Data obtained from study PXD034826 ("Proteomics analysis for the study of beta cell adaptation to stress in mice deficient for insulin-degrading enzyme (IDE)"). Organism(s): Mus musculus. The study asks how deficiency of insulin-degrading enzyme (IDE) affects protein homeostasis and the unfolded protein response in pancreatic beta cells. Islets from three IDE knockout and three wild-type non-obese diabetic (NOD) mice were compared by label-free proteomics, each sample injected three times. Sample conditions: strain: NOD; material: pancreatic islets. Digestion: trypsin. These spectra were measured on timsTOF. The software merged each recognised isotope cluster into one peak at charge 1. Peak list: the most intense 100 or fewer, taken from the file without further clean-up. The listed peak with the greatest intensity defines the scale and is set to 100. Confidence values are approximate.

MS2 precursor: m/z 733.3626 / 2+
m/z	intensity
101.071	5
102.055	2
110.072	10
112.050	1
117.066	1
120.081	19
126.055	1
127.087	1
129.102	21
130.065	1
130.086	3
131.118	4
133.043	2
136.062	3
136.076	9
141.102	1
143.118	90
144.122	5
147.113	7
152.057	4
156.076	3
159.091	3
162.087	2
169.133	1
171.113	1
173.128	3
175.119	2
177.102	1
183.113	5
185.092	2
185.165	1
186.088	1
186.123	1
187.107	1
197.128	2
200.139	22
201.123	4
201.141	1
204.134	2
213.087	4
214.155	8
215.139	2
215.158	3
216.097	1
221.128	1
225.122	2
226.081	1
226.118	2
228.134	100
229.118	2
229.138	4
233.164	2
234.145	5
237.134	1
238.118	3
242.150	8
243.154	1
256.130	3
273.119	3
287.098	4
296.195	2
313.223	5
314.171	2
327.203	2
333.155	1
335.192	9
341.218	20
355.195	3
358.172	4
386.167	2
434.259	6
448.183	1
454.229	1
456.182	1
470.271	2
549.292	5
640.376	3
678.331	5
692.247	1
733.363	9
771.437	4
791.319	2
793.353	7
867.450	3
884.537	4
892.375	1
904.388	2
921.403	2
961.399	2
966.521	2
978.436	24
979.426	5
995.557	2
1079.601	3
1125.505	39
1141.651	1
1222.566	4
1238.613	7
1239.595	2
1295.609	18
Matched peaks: 147.113 [y1] | 234.145 [y2] | 335.192 [y3] | 434.259 [y4] | 549.292 [y5] | 678.331 [y6] | 793.353 [y7] | 978.436 [y9] | 1125.505 [y10] | 1295.609 [y12] | 171.113 [b1] | 228.134 [b2] | 341.218 [b3] | 129.102 [y1-H2O] | 130.086 [y1-NH3] | 904.388 [y8-NH3] | 470.271 [b4-H2O] | 143.118 [a1] | 200.139 [a2] | 313.223 [a3] | 733.363 [parent²⁺] | 173.128 [VT-CO internal] | 183.113 [VT-H2O internal] | 186.088 [GQ internal] | 201.123 [VT internal] | 333.155 [FGQ internal] | 448.183 [FGQD internal] | 101.071 [imm(Q)] | 102.055 [imm(E)] | 120.081 [imm(F)] | 144.122 [a1 M+1] | 201.141 [a2 M+1] | 229.138 [b2 M+1]
Top candidate: (cam)-IGIFGQDEDVTSK
Certainty: highly likely, 85%
Matched intensity: 72%; Source protein: Sarcoplasmic/endoplasmic reticulum calcium ATPase 2 (Atp2a2, O55143); Residues: 638-650